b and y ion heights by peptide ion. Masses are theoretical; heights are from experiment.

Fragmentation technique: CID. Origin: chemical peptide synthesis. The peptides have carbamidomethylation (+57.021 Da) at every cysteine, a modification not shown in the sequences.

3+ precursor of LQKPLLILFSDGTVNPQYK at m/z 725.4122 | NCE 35
219.621: 1 (y3 2+)
234.152: 1 (b4 2+)
242.150: 5 (b2)
268.147: 1 (y4 2+)
310.176: 8 (y2)
325.169: 1 (y5 2+)
370.245: 5 (b3)
374.703: 2 (y6 2+)
403.779: 4 (b7 2+)
425.227: 1 (y7 2+)
438.235: 4 (y3)
460.321: 11 (b8 2+)
467.298: 1 (b4)
511.251: 4 (y9 2+)
533.855: 24 (b9 2+)
535.287: 89 (y4)
554.767: 9 (y10 2+)
577.371: 13 (b10 2+)
580.382: 4 (b5)
628.301: 15 (y11 2+)
634.884: 56 (b11 2+)
649.330: 100 (y5)
663.395: 7 (b12 2+)
684.843: 14 (y12 2+)
693.466: 17 (b6)
713.919: 80 (b13 2+)
741.385: 5 (y13 2+)
748.399: 39 (y6)
763.453: 41 (b14 2+)
806.550: 35 (b7)
820.475: 86 (b15 2+)
849.446: 15 (y7)
854.469: 1 (y15 2+)
869.001: 2 (b16 2+)
902.996: 6 (y16 2+)
906.468: 32 (y8)
919.634: 22 (b8)
933.030: 17 (b17 2+)
967.043: 12 (y17 2+)
1014.562: 29 (b18 2+)
1021.495: 19 (y9)
1031.073: 1 (y18 2+)
1066.702: 8 (b9)
1108.527: 20 (y10)
1153.734: 4 (b10)
1255.595: 6 (y11)
1268.761: 2 (b11)
1325.783: 1 (b12)
1368.679: 1 (y12)
1426.830: 1 (b13)
1525.899: 1 (b14)
1639.942: 1 (b15)

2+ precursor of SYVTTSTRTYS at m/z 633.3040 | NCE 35
251.103: 20 (b2)
269.113: 14 (y2)
314.158: 1 (y5 2+)
350.171: 16 (b3)
370.161: 7 (y3)
408.198: 1 (y7 2+)
448.727: 2 (b8 2+)
451.219: 10 (b4)
458.722: 1 (y8 2+)
499.251: 24 (b9 2+)
508.256: 11 (y9 2+)
526.262: 10 (y4)
552.266: 7 (b5)
580.783: 100 (b10 2+)
589.788: 3 (y10 2+)
627.310: 10 (y5)
639.298: 1 (b6)
714.342: 25 (y6)
740.346: 2 (b7)
815.389: 21 (y7)
896.447: 25 (b8)
916.437: 41 (y8)
997.495: 48 (b9)
1015.505: 18 (y9)
1160.558: 4 (b10)

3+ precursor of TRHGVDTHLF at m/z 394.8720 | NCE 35
166.086: 53 (y1)
198.111: 4 (b3 2+)
226.622: 6 (b4 2+)
258.156: 4 (b2)
259.142: 1 (y4 2+)
276.156: 8 (b5 2+)
279.170: 11 (y2)
333.670: 16 (b6 2+)
366.190: 10 (y6 2+)
394.701: 1 (y7 2+)
395.215: 1 (b3)
416.229: 2 (y3)
452.723: 100 (b8 2+)
463.230: 7 (y8 2+)
509.265: 44 (b9 2+)
517.277: 6 (y4)
541.281: 2 (y9 2+)
551.305: 1 (b5)
632.304: 13 (y5)
666.332: 3 (b6)
731.372: 1 (y6)
767.379: 2 (b7)
788.394: 1 (y7)
904.438: 1 (b8)

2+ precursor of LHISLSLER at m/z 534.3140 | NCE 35
175.119: 2 (y1)
226.137: 1 (b4 2+)
251.150: 69 (b2)
304.162: 1 (y2)
309.184: 1 (y5 2+)
364.234: 42 (b3)
382.737: 1 (b7 2+)
409.243: 1 (y7 2+)
417.246: 3 (y3)
447.258: 1 (b8 2+)
451.266: 4 (b4)
477.772: 51 (y8 2+)
504.278: 14 (y4)
564.350: 5 (b5)
617.362: 11 (y5)
651.382: 2 (b6)
704.394: 80 (y6)
764.466: 1 (b7)
817.478: 100 (y7)
893.509: 3 (b8)
954.537: 1 (y8)

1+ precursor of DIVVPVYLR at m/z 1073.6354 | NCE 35
328.187: 1 (b3)
427.255: 1 (b4)
451.266: 1 (y3)
524.308: 1 (b5)
550.335: 1 (y4)
623.376: 1 (b6)
647.388: 9 (y5)
746.456: 4 (y6)
786.440: 1 (b7)
845.524: 4 (y7)
899.524: 1 (b8)
958.608: 100 (y8)

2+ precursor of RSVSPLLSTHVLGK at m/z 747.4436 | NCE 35
244.140: 2 (b2)
317.218: 14 (y3)
343.209: 2 (b3)
371.216: 1 (y7 2+)
377.235: 2 (b7 2+)
416.287: 9 (y4)
430.241: 5 (b4)
471.274: 1 (b9 2+)
484.300: 1 (y9 2+)
527.294: 1 (b5)
539.804: 65 (b10 2+)
553.346: 6 (y5)
576.343: 5 (y11 2+)
589.338: 100 (b11 2+)
625.877: 4 (y12 2+)
640.378: 11 (b6)
645.880: 53 (b12 2+)
654.393: 7 (y6)
669.393: 2 (y13 2+)
674.391: 34 (b13 2+)
741.425: 2 (y7)
753.462: 12 (b7)
840.494: 10 (b8)
854.509: 4 (y8)
941.541: 31 (b9)
967.594: 1 (y9)
1064.646: 6 (y10)
1078.600: 30 (b10)
1151.678: 3 (y11)
1177.669: 33 (b11)
1250.747: 3 (y12)
1290.753: 6 (b12)
1337.779: 3 (y13)
1347.774: 2 (b13)

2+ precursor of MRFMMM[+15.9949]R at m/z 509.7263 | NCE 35
175.119: 85 (y1)
288.149: 47 (b2)
322.154: 22 (y2)
349.153: 9 (b5 2+)
366.156: 7 (y5 2+)
422.670: 17 (b6 2+)
435.217: 57 (b3)
444.206: 19 (y6 2+)
453.195: 31 (y3)
566.258: 25 (b4)
584.235: 28 (y4)
697.298: 41 (b5)
731.304: 100 (y5)
844.334: 82 (b6)
887.405: 1 (y6)

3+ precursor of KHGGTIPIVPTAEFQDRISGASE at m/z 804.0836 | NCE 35
235.092: 5 (y2)
241.130: 1 (b5 2+)
266.161: 1 (b2)
306.130: 1 (y3)
323.183: 1 (b3)
346.198: 1 (b7 2+)
360.188: 1 (y7 2+)
363.151: 4 (y4)
380.204: 1 (b4)
402.740: 1 (b8 2+)
417.701: 1 (y8 2+)
450.183: 9 (y5)
452.274: 5 (b9 2+)
481.252: 1 (b5)
551.324: 3 (b11 2+)
555.265: 2 (y10 2+)
563.267: 4 (y6)
586.843: 4 (b12 2+)
594.336: 4 (b6)
619.786: 1 (y11 2+)
651.364: 7 (b13 2+)
655.305: 2 (y12 2+)
691.389: 2 (b7)
705.828: 2 (y13 2+)
719.368: 5 (y7)
724.898: 16 (b14 2+)
754.355: 15 (y14 2+)
788.928: 13 (b15 2+)
804.473: 1 (b8)
834.395: 6 (y8)
846.441: 6 (b16 2+)
860.431: 2 (y16 2+)
903.541: 16 (b9)
908.957: 2 (y17 2+)
924.492: 14 (b17 2+)
962.454: 3 (y9)
965.499: 1 (y18 2+)
981.034: 63 (b18 2+)
1000.594: 1 (b10)
1016.023: 10 (y19 2+)
1024.550: 47 (b19 2+)
1044.534: 1 (y20 2+)
1053.061: 19 (b20 2+)
1073.045: 3 (y21 2+)
1088.579: 100 (b21 2+)
1101.641: 1 (b11)
1109.522: 5 (y10)
1132.095: 26 (b22 2+)
1141.574: 8 (y22 2+)
1172.679: 1 (b12)
1238.565: 3 (y11)
1301.721: 1 (b13)
1309.602: 1 (y12)
1410.650: 1 (y13)
1448.790: 1 (b14)
1507.702: 2 (y14)

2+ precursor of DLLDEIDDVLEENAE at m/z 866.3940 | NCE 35
333.140: 10 (y3)
342.202: 5 (b3)
457.229: 6 (b4)
462.183: 19 (y4)
586.272: 14 (b5)
591.226: 34 (y5)
699.356: 39 (b6)
704.310: 79 (y6)
803.378: 16 (y7)
814.383: 13 (b7)
918.405: 10 (y8)
929.410: 14 (b8)
1028.478: 100 (b9)
1033.432: 37 (y9)
1141.562: 69 (b10)
1146.516: 12 (y10)
1270.605: 44 (b11)
1275.559: 5 (y11)
1390.586: 7 (y12)
1399.647: 30 (b12)
1503.670: 1 (y13)
1513.690: 12 (b13)
1584.728: 6 (b14)

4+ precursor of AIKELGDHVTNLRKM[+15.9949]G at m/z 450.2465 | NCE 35
157.115: 11 (b3 2+)
169.762: 1 (y4 3+)
185.128: 4 (b2)
207.456: 1 (y5 3+)
223.075: 1 (y2)
254.139: 1 (y4 2+)
278.179: 1 (b5 2+)
279.153: 1 (y7 3+)
288.824: 1 (b8 3+)
306.689: 1 (b6 2+)
310.681: 1 (y5 2+)
312.176: 1 (y8 3+)
313.223: 1 (b3)
321.847: 1 (b9 3+)
351.170: 1 (y3)
355.529: 1 (b10 3+)
357.862: 16 (y9 3+)
364.203: 1 (b7 2+)
367.703: 1 (y6 2+)
393.544: 1 (b11 3+)
396.205: 2 (y10 3+)
415.212: 5 (y11 3+)
418.226: 7 (y7 2+)
432.732: 14 (b8 2+)
442.266: 5 (b4)
467.761: 12 (y8 2+)
482.267: 1 (b9 2+)
483.272: 1 (b13 3+)
495.921: 2 (y13 3+)
507.271: 1 (y4)
525.970: 5 (b14 3+)
532.790: 43 (b10 2+)
536.290: 9 (y9 2+)
538.619: 100 (y14 3+)
555.350: 2 (b5)
574.982: 4 (b15 3+)
576.314: 4 (y15 3+)
589.812: 1 (b11 2+)
593.803: 2 (y10 2+)
612.372: 1 (b6)
620.355: 1 (y5)
622.314: 6 (y11 2+)
678.856: 7 (y12 2+)
724.404: 1 (b13 2+)
727.398: 3 (b7)
734.398: 5 (y6)
743.378: 13 (y13 2+)
807.425: 1 (y14 2+)
835.445: 3 (y7)
864.457: 1 (b8)
934.514: 1 (y8)
1071.573: 1 (y9)